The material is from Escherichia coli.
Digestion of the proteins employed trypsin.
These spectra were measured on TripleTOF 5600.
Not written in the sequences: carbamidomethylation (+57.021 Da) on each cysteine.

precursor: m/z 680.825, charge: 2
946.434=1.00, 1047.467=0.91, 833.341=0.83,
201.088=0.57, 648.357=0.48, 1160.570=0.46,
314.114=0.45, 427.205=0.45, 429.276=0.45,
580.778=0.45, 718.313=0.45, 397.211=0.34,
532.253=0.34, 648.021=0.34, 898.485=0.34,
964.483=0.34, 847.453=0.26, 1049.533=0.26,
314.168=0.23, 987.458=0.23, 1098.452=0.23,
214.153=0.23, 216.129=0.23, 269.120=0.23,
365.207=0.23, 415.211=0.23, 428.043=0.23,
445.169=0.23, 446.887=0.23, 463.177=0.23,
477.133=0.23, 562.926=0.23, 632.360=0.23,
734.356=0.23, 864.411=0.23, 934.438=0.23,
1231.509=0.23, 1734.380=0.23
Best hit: AEITLDY(+79.97)QLKS
P(correct): 90%
Lower-ranked matches: AEITLDYQLKS(+79.97) (confidence 5%)
Monoisotopic mass: 1359.6323 Da | Intensity explained: 43% | Cleavages seen: 5 of 10 | Source protein: Peroxiredoxin OsmC (osmC, P0C0L2) | Residues: 133-143 | Species: Escherichia coli | Precursor neutral mass: 1359.635 Da | Stretches of unproven order: A1-E2, Y7-S11
Peak labels, taking the likeliest candidate: y7 at 946.434 | y8 at 1047.467 | y6 at 833.341 | b2 at 201.088 | y9 at 1160.570 | y9²⁺ at 580.778 | y5 at 718.313 | b4-H2O at 397.211 | b3 at 314.168 | y2-H2O at 216.129 | b4 at 415.211